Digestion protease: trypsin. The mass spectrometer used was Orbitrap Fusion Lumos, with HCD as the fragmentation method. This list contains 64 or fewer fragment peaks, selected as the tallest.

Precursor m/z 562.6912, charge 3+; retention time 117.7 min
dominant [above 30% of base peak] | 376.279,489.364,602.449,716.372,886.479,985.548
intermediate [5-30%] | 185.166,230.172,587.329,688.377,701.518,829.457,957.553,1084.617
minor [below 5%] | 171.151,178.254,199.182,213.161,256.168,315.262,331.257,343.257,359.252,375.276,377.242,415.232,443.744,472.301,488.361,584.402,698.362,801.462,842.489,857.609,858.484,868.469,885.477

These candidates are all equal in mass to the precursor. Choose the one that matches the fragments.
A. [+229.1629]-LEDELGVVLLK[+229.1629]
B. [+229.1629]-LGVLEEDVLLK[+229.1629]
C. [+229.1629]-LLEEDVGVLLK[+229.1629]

A ([+229.1629]-LEDELGVVLLK[+229.1629]).

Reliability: very high, 99%
Assignments: 185.17 [int VL-CO]; 213.16 [int VL]; 230.17 [whole tag]; 256.17 [int GVV]; 315.26 [a1]; 343.26 [b1]; 359.25 [y1-NH3]; 376.28 [y1]; 472.30 [b2]; 489.36 [y2]; 587.33 [b3]; 602.45 [y3]; 688.38 [a4]; 698.36 [b4-H2O]; 701.52 [y4]; 716.37 [b4]; 801.46 [a5]; 829.46 [b5]; 857.61 [y6]; 858.48 [a6]; 868.47 [b6-H2O]; 886.48 [b6]; 957.55 [a7]; 985.55 [b7]; 1084.62 [b8]